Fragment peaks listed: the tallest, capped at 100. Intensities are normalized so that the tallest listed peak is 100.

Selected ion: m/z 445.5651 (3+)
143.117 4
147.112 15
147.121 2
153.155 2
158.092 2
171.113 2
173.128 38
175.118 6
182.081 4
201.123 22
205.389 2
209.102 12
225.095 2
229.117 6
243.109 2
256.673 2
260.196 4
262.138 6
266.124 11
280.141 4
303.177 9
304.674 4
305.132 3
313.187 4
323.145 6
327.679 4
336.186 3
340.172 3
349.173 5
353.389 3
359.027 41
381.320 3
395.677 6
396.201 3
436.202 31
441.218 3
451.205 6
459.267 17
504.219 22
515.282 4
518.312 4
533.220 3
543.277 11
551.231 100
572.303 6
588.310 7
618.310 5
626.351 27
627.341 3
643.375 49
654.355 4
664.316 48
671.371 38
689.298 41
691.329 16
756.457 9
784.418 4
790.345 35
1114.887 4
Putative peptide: KKEEGVIDSSDK (very strong, 99%)
PTMs: none; Intensity explained: 43%; Backbone bonds with an ion: 8 of 11; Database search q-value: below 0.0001; From protein: Eukaryotic translation initiation factor 5 (EIF5, P55010); Position in protein: 250-261; Observed mass: 1333.673 Da
Fragment annotation:
m/z 147.112: y1+
m/z 262.138: y2+
m/z 349.173: y3+
m/z 436.202: y4+
m/z 551.231: y5+
m/z 664.316: y6+
m/z 515.282: b4+
m/z 572.303: b5+
m/z 671.371: b6+
m/z 336.186: b6++
m/z 533.220: y5-H2O+
m/z 654.355: b6-NH3+
m/z 327.679: b6-NH3++
m/z 643.375: a6+

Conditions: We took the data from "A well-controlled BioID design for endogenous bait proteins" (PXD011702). Source organism: Homo sapiens. Cleavage enzyme: trypsin. Instrument used: Q Exactive. Processing: isotope clusters collapsed and converted to charge 1; other peaks left as measured.